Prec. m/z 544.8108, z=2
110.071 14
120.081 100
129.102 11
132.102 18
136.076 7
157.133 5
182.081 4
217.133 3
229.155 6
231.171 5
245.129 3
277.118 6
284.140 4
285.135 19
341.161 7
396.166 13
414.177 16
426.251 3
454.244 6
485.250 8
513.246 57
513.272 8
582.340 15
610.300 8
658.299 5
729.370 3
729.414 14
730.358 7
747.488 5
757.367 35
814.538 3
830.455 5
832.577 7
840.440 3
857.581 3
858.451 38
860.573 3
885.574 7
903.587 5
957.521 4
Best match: KPWGLFEVL [99%]
Mods: none
Matched intensity: 45%
Protein match: SRSF protein kinase 1 (SRPK1, Q96SB4)
Position in protein: 604-612
Order not fixed by the main ion series: K1-L5
Fragment matches: 120.081 is imm F | 132.102 is y1 | 231.171 is y2 | 341.161 is internal PWG | 454.244 is internal PWGL | 582.340 is b5 | 729.414 is b6 | 730.358 is internal PWGLFE | 830.455 is a7 | 840.440 is b7-H2O | 858.451 is b7 | 957.521 is b8

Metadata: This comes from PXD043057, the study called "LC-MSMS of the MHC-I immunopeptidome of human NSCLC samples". The sample under study is from Homo sapiens. Sample conditions: material: lung tumor tissue; clinical group: non-small cell lung carcinoma; extract: MHC class I immunoprecipitation (W6/32), eluted peptides. Protease digestion: not performed. Acquisition was done on orbitrap.